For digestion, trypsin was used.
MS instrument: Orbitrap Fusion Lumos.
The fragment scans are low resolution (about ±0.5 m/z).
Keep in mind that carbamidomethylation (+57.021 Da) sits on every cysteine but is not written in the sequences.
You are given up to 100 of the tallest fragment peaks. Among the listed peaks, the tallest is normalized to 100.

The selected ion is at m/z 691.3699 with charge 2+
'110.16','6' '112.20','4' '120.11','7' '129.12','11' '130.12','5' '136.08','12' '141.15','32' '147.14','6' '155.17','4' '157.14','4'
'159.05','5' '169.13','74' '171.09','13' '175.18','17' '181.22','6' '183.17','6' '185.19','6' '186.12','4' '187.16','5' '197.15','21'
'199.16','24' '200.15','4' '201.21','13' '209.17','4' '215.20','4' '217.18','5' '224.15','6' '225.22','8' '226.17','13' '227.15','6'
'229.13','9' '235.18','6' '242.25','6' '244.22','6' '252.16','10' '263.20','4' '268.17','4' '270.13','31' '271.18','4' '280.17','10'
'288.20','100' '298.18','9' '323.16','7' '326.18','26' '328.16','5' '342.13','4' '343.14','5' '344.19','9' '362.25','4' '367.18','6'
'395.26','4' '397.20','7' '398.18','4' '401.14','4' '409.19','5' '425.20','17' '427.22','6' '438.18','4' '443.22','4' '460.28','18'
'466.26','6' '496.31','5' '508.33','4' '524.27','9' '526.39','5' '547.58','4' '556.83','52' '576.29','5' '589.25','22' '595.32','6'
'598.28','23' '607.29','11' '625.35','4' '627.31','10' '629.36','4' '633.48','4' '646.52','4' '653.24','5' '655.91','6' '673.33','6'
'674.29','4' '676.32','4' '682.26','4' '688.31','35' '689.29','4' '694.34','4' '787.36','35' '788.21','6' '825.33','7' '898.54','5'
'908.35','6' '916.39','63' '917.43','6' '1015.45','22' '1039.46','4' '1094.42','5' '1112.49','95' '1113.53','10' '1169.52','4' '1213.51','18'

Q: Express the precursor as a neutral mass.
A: 1380.725 Da [(m/z − 1.00728) × 2].

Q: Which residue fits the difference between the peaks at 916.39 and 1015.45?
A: Spacing 99.06 -> valine (V), residue mass 99.07.

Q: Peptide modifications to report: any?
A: No modifications to list.

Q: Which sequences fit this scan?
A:
  APTPVEVVEGDIR | 99%

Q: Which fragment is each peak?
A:
- 175.18: y1
- 288.20: y2
- 460.28: y4
- 589.25: y5
- 688.31: y6
- 787.36: y7
- 916.39: y8
- 1015.45: y9
- 1112.49: y10
- 556.83: y10++
- 1213.51: y11
- 607.29: y11++
- 169.13: b2
- 270.13: b3
- 367.18: b4
- 466.26: b5
- 595.32: b6
- 694.34: b7
- 1094.42: b11
- 157.14: y1-H2O
- 443.22: y4-NH3
- 598.28: y11-H2O++
- 252.16: b3-H2O
- 676.32: b7-H2O
- 141.15: a2
- 438.18: a5
- 689.29: y6 isotope
- 788.21: y7 isotope
- 917.43: y8 isotope
- 1113.53: y10 isotope

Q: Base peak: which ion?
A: The ion observed at m/z 288.20 is y2. It represents the last 2 residues (IR), charge 1+.

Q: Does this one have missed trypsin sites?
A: The peptide contains none.

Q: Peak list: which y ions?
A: y1, y2, y4, y5, y6, y7, y8, y9, y10 and y11.

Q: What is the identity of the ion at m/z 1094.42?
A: At m/z 1094.42: b11, corresponding to the first 11 residues (APTPVEVVEGD), charge 1+.